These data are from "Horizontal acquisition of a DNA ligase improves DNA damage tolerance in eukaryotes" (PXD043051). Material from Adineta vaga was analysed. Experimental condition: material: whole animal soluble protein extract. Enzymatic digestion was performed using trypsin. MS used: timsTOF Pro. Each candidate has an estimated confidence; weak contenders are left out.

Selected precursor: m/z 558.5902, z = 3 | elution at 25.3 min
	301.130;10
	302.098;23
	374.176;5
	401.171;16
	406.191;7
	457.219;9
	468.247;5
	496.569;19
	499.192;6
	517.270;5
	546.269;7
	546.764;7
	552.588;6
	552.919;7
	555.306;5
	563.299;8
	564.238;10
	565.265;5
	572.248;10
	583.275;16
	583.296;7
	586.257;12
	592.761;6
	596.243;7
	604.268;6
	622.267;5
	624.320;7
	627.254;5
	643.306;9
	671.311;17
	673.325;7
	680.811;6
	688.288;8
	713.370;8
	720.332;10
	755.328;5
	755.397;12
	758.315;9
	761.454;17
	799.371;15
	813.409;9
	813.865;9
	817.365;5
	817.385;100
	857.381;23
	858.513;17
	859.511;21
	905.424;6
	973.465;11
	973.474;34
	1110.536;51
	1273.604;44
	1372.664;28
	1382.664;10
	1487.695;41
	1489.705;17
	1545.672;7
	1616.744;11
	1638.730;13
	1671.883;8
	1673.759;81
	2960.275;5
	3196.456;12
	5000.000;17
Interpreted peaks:
y(7)	817.385
precursor	1673.759
y(10)	1110.536
y(11)	1273.604
y(13)	1487.695
y(9)	973.474
y(12)	1372.664
b(8)	857.381
b(3)	302.098
y(13)+++	496.569
b(4)	401.171
y(5)	583.275
y(7)-H2O	799.371
y(14)	1616.744
b(5)	564.238
YH internal	301.130
y(6)	720.332
b(7)	758.315
VYHG internal	457.219
precursor-NH3+++	552.919
y(10)-H2O++	546.764
precursor-H2O+++	552.588
y(4)	468.247
y(5)-H2O	565.265
b(14)-H2O++	755.328
Peptide: GEDVYHGVPHDYTGK
ID confidence: 99%
Also possible: none in contention
Formula: C74H104N20O25 | Calculated mass: 1672.7481 Da | Backbone bonds with an ion: 11 of 14 | Measured neutral mass: 1672.749 Da | Residues whose order the peaks leave open: Y12-K15